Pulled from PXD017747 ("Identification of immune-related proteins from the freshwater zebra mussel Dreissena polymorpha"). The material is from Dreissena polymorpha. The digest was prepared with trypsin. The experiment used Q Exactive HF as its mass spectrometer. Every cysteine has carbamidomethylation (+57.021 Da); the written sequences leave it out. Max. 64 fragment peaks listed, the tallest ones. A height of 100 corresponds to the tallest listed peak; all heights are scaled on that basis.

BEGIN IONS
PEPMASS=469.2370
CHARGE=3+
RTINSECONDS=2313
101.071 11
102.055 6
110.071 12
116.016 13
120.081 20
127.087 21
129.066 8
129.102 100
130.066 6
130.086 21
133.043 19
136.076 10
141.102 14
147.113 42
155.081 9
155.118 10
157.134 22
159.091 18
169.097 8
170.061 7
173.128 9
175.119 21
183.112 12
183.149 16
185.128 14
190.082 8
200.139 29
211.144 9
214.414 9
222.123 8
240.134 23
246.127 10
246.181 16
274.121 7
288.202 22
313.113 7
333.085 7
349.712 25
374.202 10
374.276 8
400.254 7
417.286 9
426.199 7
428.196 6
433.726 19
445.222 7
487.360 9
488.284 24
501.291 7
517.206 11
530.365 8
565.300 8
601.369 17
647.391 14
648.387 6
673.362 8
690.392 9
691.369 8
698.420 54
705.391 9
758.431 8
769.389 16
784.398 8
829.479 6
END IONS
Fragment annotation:
147.113: y1
246.181: y2
417.286: y3
530.365: y4
690.392: y5
185.128: b2
517.206: b5
129.102: y1-H2O
130.086: y1-NH3
400.254: y3-NH3
157.134: a2
101.071: imm Q
133.043: imm C(cam)
Possible identities: {"LADGCAQCLK(+43.01)VK": "85%", "something unlisted": "15%"}
PTMs: carbamylation on K10 | Calculated mass: 1404.6854 Da | Explained intensity: 31% | Backbone bonds with an ion: 7 of 11 | Precursor neutral mass: 1404.689 Da